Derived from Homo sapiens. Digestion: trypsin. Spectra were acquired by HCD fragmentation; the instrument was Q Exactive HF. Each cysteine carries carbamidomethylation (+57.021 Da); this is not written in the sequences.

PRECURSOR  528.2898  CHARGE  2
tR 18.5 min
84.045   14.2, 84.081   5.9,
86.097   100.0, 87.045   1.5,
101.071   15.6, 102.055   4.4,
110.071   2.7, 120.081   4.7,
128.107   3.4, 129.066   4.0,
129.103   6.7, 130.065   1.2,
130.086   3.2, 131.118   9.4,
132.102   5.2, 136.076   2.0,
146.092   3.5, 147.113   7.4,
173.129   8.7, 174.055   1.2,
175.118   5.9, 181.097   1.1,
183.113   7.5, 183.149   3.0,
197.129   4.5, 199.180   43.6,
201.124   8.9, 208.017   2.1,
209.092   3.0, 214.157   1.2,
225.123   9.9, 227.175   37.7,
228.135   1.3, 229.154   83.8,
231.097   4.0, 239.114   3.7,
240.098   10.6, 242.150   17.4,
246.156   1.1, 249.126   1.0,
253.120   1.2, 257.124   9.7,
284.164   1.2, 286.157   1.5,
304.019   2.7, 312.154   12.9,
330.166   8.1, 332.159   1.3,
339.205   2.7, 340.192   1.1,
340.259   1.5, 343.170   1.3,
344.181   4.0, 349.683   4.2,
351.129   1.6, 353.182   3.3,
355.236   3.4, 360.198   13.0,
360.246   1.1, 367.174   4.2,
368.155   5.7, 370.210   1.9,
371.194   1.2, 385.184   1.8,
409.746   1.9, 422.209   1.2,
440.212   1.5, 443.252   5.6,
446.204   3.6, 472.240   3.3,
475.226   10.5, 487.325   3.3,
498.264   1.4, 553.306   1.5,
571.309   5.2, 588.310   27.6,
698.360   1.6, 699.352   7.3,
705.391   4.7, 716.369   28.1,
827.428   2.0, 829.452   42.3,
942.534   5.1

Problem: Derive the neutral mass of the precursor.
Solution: M = (m/z − 1.00728) × 2 = 1054.565 Da.

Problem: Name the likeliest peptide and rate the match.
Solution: {"VTELQQQPL": 0.99}

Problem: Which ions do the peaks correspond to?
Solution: 86.097 is imm. L/I; 229.154 is y_2+; 101.071 is imm. Q; 84.045 is imm. E-H2O; 312.154 is b_3-H2O+; 201.124 is b_2+; 173.129 is a_2+; 330.166 is b_3+; 183.113 is b_2-H2O+; 443.252 is b_4+; 571.309 is b_5+; 132.102 is y_1+; 102.055 is imm. E; 344.181 is TEL internal; 353.182 is ELQ-H2O internal; 472.240 is TELQ internal; 339.205 is y_3-H2O+; 827.428 is b_7+; 370.210 is LQQ internal; 385.184 is QQQ internal; 371.194 is ELQ internal; 340.192 is y_3-NH3+

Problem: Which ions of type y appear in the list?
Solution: y1 and y2.

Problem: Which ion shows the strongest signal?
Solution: What appears at m/z 86.097 is imm. L/I, namely the immonium ion of leucine or isoleucine.